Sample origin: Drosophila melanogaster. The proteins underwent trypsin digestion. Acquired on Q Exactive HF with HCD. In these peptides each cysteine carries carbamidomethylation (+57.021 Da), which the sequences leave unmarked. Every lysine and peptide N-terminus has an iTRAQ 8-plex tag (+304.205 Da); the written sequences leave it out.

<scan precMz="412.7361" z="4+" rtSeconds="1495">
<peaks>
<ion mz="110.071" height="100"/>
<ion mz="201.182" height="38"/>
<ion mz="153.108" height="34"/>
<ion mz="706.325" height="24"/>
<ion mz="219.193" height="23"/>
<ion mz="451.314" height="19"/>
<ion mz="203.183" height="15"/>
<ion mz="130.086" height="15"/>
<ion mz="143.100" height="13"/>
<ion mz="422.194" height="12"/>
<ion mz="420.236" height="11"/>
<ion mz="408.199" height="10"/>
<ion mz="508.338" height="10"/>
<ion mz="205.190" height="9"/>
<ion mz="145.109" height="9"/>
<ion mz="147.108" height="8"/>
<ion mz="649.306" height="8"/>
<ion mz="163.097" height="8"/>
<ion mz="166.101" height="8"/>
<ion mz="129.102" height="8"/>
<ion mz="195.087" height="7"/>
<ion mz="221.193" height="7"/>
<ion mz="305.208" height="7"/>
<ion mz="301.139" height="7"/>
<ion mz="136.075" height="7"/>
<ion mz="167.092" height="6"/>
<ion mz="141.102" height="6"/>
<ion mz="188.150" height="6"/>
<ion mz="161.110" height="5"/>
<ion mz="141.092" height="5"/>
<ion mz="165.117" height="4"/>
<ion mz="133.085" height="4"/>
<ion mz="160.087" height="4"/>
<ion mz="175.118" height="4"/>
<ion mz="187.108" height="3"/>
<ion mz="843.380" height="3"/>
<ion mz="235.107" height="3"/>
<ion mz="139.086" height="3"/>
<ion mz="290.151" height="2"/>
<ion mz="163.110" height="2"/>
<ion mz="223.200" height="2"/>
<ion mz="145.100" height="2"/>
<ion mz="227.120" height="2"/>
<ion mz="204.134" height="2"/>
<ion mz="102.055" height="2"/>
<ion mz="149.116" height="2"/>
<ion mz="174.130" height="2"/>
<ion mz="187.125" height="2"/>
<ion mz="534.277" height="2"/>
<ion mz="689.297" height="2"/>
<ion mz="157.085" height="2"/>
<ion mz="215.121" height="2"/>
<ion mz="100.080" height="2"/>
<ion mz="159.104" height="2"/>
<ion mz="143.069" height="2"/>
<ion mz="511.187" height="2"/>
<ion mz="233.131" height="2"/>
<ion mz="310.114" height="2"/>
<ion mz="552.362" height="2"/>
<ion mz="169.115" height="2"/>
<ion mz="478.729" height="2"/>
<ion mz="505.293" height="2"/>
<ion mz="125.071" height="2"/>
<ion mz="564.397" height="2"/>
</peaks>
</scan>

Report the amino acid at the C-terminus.
Residue: lysine (K).

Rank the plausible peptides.
* DNDGHLALGK (very high)

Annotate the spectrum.
imm H = 110.071; intact tag = 305.208; int. DGH = 310.114; b1 = 420.236; b5^2+ = 422.194; y1 = 451.314; y2 = 508.338; b2 = 534.277; b3 = 649.306; b4-NH3 = 689.297; b4 = 706.325; b5 = 843.380